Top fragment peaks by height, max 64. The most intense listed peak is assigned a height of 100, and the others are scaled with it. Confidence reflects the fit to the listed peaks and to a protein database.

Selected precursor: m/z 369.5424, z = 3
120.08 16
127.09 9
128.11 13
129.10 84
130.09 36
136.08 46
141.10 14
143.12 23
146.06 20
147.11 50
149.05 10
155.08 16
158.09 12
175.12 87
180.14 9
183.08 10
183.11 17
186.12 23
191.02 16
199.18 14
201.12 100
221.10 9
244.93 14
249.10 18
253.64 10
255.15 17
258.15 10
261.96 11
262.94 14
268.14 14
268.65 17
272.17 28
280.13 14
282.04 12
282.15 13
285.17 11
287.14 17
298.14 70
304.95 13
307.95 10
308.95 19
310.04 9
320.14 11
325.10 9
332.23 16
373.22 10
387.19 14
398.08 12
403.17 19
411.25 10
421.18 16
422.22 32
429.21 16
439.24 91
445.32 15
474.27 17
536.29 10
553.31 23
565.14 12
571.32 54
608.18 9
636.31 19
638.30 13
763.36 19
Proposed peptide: QRPGPPTTPR - 99%
Elemental formula: C47H79N17O14; Calculated mass: 1105.5992 Da; Cleavages seen: 7 of 9; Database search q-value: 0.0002; Protein match: Uncharacterized protein (A0A8R1WHV7); Position in protein: 985-994; Protein's organism: Bombyx mori; Measured neutral mass: 1105.605 Da
Labelled peaks:
158.09 y1-NH3+
175.12 y1+
255.15 y2-NH3+
268.14 b2-NH3+
268.65 b5++
272.17 y2+
285.17 b2+
373.22 y3+
411.25 a4+
422.22 b4-NH3+
439.24 b4+
474.27 y4+
553.31 y5-H2O+
571.32 y5+

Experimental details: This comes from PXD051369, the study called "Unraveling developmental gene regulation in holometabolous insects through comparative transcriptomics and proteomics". Organism(s): Bombyx mori. Sample details: material: whole animal; time: egg, freshly laid (white); stage: egg. The protease used was trypsin. The instrument was Orbitrap Exploris 480, and the fragmentation method was HCD.